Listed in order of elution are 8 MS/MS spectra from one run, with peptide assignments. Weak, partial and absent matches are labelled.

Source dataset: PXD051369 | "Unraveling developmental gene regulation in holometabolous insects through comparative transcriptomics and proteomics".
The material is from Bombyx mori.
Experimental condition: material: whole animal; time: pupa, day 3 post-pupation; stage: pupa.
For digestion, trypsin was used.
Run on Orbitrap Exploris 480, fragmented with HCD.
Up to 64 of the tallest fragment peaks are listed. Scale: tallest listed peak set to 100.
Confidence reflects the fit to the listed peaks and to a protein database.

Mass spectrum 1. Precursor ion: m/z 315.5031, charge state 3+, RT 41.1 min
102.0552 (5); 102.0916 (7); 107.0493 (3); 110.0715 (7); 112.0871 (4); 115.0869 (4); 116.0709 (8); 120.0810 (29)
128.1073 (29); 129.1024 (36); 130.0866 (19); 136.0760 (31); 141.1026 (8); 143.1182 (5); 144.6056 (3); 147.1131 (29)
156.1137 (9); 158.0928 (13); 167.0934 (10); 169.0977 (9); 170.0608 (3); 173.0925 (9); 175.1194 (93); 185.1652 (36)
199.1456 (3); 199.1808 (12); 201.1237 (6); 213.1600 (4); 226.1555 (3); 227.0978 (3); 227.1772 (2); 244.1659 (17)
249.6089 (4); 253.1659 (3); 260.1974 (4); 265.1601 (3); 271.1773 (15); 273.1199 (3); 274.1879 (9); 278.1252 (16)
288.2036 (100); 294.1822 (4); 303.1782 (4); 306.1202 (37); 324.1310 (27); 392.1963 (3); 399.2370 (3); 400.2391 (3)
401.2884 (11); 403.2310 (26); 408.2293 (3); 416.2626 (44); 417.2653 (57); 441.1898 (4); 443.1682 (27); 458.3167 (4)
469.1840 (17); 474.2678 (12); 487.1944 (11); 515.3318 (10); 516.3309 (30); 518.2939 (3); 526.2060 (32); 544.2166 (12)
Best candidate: EH[Carbamidomethyl]YGLIR [0.70]
Neutral mass: 943.487 Da
Matched peaks:
- a(1)+, 102.0552
- H immonium, 110.0715
- R-NH3 immonium, 112.0871
- Y immonium, 136.0760
- y(2)++, 144.6056
- y(1)-NH3+, 158.0928
- y(1)+, 175.1194
- internal LI-CO, 199.1808
- internal LI, 227.1772
- y(2)-NH3+, 271.1773
- y(2)+, 288.2036
- b(2)-H2O+, 306.1202
- b(2)+, 324.1310
- y(3)+, 401.2884
- y(6)++, 408.2293
- b(3)-H2O+, 469.1840
- b(3)+, 487.1944
- b(4)-H2O+, 526.2060
- b(4)+, 544.2166

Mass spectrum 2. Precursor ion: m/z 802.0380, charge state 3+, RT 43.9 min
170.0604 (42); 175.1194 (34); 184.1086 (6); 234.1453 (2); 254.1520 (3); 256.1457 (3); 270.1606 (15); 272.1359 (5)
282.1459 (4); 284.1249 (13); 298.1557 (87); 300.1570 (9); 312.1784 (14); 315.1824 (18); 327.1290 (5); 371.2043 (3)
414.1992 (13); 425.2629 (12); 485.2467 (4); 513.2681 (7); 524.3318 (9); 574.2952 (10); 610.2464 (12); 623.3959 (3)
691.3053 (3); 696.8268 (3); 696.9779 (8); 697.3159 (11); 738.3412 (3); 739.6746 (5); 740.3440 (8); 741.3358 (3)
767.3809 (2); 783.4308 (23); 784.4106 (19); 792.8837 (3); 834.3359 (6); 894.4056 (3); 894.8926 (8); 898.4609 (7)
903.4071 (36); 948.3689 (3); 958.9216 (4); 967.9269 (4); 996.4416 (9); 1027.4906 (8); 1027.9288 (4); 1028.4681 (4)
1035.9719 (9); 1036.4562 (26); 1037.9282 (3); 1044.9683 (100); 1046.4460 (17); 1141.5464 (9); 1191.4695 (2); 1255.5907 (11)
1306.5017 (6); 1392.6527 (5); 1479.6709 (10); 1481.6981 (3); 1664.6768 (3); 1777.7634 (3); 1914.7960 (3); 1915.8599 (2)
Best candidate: WKPGEPNDSHNNEDC[Carbamidomethyl]VVIHR via the M+1 peak [0.99]
Mods: carbamidomethylation on C15
Formula: C101H151N33O34S
Monoisotopic mass: 2402.0822 Da
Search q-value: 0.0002
Neutral mass: 2403.092 Da (M+1 peak)
Matched peaks:
- y(1)+, 175.1194
- internal PGE, 284.1249
- b(2)-NH3+, 298.1557
- y(2)+, 312.1784
- b(2)+, 315.1824
- internal PND, 327.1290
- y(3)+, 425.2629
- y(4)+, 524.3318
- internal PGEPND, 610.2464
- y(5)+, 623.3959
- y(11)++, 696.8268
- y(18)+++, 696.9779
- y(18)+++ M+1, 697.3159
- y(19)+++, 739.6746
- y(12)++, 740.3440
- y(6)+, 783.4308
- y(15)-H2O++, 894.4056
- y(15)-NH3++, 894.8926
- y(7)+, 898.4609
- y(15)++, 903.4071
- y(16)-H2O++, 958.9216
- y(16)++, 967.9269
- y(17)++, 996.4416
- y(18)-NH3++, 1036.4562
- y(18)++, 1044.9683
- y(9)+, 1141.5464
- y(10)+, 1255.5907
- y(11)+, 1392.6527
- y(12)+, 1479.6709

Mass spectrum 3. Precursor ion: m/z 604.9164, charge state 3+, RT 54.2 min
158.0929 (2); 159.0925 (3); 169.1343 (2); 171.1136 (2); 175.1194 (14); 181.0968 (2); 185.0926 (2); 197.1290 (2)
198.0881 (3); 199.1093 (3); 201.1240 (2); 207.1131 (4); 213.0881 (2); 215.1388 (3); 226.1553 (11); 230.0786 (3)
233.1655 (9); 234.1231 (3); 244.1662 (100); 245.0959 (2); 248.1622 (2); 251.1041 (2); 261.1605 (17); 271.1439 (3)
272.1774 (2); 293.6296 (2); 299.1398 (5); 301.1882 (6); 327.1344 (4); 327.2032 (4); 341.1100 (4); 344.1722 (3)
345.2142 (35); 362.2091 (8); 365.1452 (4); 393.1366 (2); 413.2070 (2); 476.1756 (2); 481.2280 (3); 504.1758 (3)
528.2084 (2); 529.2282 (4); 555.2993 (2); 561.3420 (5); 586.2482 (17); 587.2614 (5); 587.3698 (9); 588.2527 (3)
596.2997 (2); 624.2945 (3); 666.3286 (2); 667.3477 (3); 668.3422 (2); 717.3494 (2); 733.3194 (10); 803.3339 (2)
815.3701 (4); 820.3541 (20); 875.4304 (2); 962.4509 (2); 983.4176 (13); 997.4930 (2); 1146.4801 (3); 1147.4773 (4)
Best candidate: GSQGGDYYYSFGGC[Carbamidomethyl]HR via the M+2 peak [0.90]
Mods: carbamidomethylation on C14
Formula: C78H103N23O26S
Monoisotopic mass: 1809.7165 Da
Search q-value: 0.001
Neutral mass: 1811.727 Da (M+2 peak)
Matched peaks:
- y(1)-NH3+, 158.0929
- y(1)+, 175.1194
- internal GGD, 230.0786
- y(5)++, 293.6296
- y(4)+, 529.2282
- y(5)+, 586.2482
- y(6)+, 733.3194
- y(7)-NH3+, 803.3339
- y(7)+, 820.3541
- y(8)+, 983.4176
- y(9)+, 1146.4801
- y(9)+ M+1, 1147.4773

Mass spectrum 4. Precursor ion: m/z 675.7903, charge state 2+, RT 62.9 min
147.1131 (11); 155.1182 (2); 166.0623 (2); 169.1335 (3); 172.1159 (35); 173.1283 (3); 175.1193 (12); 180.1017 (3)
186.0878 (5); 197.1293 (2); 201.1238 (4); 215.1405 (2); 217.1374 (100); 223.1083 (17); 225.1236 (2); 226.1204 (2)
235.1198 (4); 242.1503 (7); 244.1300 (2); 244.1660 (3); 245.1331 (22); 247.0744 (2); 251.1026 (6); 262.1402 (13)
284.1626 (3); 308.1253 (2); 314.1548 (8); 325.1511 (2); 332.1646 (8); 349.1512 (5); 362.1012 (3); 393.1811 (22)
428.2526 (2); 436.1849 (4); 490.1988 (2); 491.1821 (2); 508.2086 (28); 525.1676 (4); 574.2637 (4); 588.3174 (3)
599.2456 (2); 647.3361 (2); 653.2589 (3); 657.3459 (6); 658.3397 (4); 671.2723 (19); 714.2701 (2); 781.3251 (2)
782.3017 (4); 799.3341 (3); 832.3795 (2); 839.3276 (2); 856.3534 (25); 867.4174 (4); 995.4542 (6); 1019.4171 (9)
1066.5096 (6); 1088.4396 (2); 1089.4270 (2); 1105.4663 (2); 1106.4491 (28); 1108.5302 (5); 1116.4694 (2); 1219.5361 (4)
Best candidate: MLSYGQYN[Deamidated]MDK [0.99]
Mods: deamidation on N8
Formula: C58H87N13O20S2
Monoisotopic mass: 1349.5632 Da
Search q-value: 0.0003
Neutral mass: 1349.566 Da
Matched peaks:
- y(1)+, 147.1131
- internal LS-CO, 173.1283
- internal GQ, 186.0878
- internal LS, 201.1238
- a(2)+, 217.1374
- internal SY-CO, 223.1083
- y(2)-H2O+, 244.1300
- b(2)+, 245.1331
- internal N[Deamidated]M, 247.0744
- internal SY, 251.1026
- y(2)+, 262.1402
- internal SYG, 308.1253
- b(3)-H2O+, 314.1548
- b(3)+, 332.1646
- internal YGQ, 349.1512
- internal N[Deamidated]MD, 362.1012
- y(3)+, 393.1811
- internal SYGQ, 436.1849
- y(4)-H2O+, 490.1988
- y(4)-NH3+, 491.1821
- y(4)+, 508.2086
- internal YN[Deamidated]MD, 525.1676
- y(5)-H2O+, 653.2589
- y(5)+, 671.2723
- y(6)-H2O+, 781.3251
- y(6)-NH3+, 782.3017
- y(6)+, 799.3341
- y(7)-NH3+, 839.3276
- y(7)+, 856.3534
- y(8)+, 1019.4171
- y(9)-H2O+, 1088.4396
- y(9)+, 1106.4491
- y(10)+, 1219.5361

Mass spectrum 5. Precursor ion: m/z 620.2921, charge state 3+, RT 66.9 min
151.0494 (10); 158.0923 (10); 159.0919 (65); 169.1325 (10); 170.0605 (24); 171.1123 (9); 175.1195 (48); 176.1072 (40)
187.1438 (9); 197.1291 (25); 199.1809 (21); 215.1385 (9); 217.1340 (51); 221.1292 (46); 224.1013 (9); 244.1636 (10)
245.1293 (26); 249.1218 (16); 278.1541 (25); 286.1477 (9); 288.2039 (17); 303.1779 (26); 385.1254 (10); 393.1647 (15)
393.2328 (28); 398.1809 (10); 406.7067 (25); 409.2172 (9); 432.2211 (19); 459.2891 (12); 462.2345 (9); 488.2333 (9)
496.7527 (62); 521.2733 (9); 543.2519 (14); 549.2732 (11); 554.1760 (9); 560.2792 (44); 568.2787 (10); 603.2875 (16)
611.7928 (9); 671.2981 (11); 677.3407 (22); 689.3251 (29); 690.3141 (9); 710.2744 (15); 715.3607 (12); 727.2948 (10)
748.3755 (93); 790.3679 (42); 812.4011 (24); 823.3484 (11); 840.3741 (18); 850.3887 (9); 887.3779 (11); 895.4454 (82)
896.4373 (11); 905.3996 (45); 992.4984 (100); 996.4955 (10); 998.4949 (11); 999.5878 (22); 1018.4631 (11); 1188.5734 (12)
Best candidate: WSC[Carbamidomethyl]HVGLLDTEQEQR via the M+1 peak [0.99]
Mods: carbamidomethylation on C3
Formula: C78H120N24O27S
Monoisotopic mass: 1856.8475 Da
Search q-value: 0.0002
Neutral mass: 1857.854 Da (M+1 peak)
Matched peaks:
- y(1)-NH3+, 158.0923
- W immonium, 159.0919
- y(1)+, 175.1195
- y(2)-NH3+, 286.1477
- y(2)+, 303.1779
- y(3)+, 432.2211
- y(4)-NH3+, 543.2519
- y(4)+, 560.2792
- y(5)-H2O+, 671.2981
- y(5)+, 689.3251
- b(6)+, 727.2948
- y(6)+, 790.3679
- b(7)+, 840.3741
- y(7)-H2O+, 887.3779
- y(7)+, 905.3996
- y(8)+, 1018.4631
- y(10)+, 1188.5734

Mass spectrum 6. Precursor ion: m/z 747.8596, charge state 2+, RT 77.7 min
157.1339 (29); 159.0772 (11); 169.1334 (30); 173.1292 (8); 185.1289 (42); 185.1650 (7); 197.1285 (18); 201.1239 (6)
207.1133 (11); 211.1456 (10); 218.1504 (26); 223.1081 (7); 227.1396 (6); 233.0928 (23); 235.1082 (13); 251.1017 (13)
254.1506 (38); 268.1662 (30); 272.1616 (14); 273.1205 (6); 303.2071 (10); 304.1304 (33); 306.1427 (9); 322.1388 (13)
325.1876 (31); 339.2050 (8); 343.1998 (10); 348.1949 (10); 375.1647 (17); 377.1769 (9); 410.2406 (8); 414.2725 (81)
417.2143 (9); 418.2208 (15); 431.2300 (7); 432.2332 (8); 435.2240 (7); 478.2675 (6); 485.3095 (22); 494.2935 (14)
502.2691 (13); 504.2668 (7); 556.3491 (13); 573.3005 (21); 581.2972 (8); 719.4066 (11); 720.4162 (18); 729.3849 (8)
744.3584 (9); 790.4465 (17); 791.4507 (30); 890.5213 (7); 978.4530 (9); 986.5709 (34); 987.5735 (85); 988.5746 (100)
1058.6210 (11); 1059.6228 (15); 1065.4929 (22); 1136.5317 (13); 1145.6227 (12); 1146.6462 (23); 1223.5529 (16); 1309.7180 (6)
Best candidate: ASLSASSFYYN[Deamidated]GVK [0.85]
Mods: deamidation on N11
Formula: C68H99N15O23
Monoisotopic mass: 1493.7038 Da
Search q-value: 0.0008
Neutral mass: 1493.705 Da
Matched peaks:
- b(2)+, 159.0772
- b(3)-H2O+, 254.1506
- b(3)+, 272.1616
- y(3)+, 303.2071
- y(5)+, 581.2972
- y(6)+, 744.3584
- y(8)+, 978.4530
- y(9)+, 1065.4929
- y(10)+, 1136.5317
- y(11)+, 1223.5529

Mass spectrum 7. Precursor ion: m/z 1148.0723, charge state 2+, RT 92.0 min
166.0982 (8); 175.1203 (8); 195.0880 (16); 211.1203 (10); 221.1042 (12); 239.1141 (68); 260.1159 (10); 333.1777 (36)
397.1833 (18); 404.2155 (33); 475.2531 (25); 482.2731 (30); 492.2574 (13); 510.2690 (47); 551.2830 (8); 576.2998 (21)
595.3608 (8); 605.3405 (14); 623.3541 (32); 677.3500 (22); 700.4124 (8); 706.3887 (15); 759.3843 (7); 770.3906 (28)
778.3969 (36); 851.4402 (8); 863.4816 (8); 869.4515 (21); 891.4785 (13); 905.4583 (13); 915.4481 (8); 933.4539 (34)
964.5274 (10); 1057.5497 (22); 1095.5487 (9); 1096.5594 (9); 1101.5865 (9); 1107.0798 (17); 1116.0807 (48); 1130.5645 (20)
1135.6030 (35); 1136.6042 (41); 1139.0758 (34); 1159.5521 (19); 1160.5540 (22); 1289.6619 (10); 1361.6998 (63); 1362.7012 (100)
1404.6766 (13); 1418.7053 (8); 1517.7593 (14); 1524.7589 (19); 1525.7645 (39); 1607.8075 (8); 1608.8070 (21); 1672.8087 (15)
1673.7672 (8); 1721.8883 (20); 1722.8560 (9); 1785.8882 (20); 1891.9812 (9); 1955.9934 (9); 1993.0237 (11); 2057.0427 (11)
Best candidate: HTTGILM[Oxidation]YPEPFITTTAAGEK via the M+1 peak [0.99]
Mods: oxidation on M7
Formula: C103H160N24O33S
Monoisotopic mass: 2293.1300 Da
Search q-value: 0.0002
Neutral mass: 2294.130 Da (M+1 peak)
Matched peaks:
- a(2)+, 211.1203
- b(2)-H2O+, 221.1042
- b(2)+, 239.1141
- y(3)+, 333.1777
- b(4)+, 397.1833
- y(4)+, 404.2155
- y(5)+, 475.2531
- a(5)+, 482.2731
- b(5)-H2O+, 492.2574
- b(5)+, 510.2690
- y(6)+, 576.2998
- a(6)+, 595.3608
- b(6)-H2O+, 605.3405
- b(6)+, 623.3541
- y(7)+, 677.3500
- b(7)-CH4SO+, 706.3887
- b(7)+, 770.3906
- y(8)+, 778.3969
- b(8)-CH4SO+, 869.4515
- y(9)+, 891.4785
- a(8)+, 905.4583
- b(8)-H2O+, 915.4481
- b(8)+, 933.4539
- b(10)-CH4SO+, 1095.5487
- b(10)-CH4SO+ M+1, 1096.5594
- y(11)+, 1135.6030
- y(11)+ M+1, 1136.6042
- b(10)+, 1159.5521
- b(10)+ M+1, 1160.5540
- y(13)+, 1361.6998
- y(13)+ M+1, 1362.7012
- y(14)+, 1524.7589
- y(14)+ M+1, 1525.7645
- y(15)-CH4SO+, 1607.8075
- y(15)-CH4SO+ M+1, 1608.8070

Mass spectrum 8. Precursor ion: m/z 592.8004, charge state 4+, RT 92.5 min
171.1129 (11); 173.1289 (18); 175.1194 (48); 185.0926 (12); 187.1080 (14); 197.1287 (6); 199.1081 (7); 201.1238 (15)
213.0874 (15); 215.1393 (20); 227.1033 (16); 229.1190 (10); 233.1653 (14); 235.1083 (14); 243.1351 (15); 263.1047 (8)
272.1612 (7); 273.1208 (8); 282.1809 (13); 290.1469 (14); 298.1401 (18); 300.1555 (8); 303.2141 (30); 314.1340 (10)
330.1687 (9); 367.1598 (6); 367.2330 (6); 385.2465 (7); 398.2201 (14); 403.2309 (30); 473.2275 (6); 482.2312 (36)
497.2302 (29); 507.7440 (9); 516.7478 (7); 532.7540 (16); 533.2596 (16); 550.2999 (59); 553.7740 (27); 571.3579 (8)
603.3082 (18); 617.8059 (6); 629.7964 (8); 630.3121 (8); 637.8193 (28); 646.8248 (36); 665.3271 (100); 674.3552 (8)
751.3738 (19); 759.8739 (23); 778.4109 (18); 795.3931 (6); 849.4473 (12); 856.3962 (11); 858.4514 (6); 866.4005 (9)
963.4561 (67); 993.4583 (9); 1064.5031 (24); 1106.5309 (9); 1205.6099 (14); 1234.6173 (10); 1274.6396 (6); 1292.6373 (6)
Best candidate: FIHSENQHLVSPEALDFLDR via the M+1 peak [0.99]
Mods: none
Formula: C106H159N29O33
Monoisotopic mass: 2366.1655 Da
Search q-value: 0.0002
Neutral mass: 2367.172 Da (M+1 peak)
Matched peaks:
- y(1)+, 175.1194
- internal SP, 185.0926
- internal VS, 187.1080
- internal PE-CO, 199.1081
- internal LD-CO, 201.1238
- internal PE, 227.1033
- internal LD, 229.1190
- a(2)+, 233.1653
- internal DF-CO, 235.1083
- internal DF, 263.1047
- y(2)-NH3+, 273.1208
- y(2)+, 290.1469
- internal PEA, 298.1401
- internal ALD, 300.1555
- internal SPE, 314.1340
- b(3)+, 398.2201
- y(3)+, 403.2309
- b(8)++, 497.2302
- y(4)+, 550.2999
- b(9)++, 553.7740
- b(10)++, 603.3082
- b(11)-H2O++, 637.8193
- b(11)++, 646.8248
- y(5)+, 665.3271
- b(13)++, 759.8739
- y(6)+, 778.4109
- b(14)++, 795.3931
- y(7)+, 849.4473
- b(7)+, 856.3962
- b(8)+, 993.4583
- b(9)+, 1106.5309
- b(10)+, 1205.6099
- b(11)-H2O+, 1274.6396
- b(11)+, 1292.6373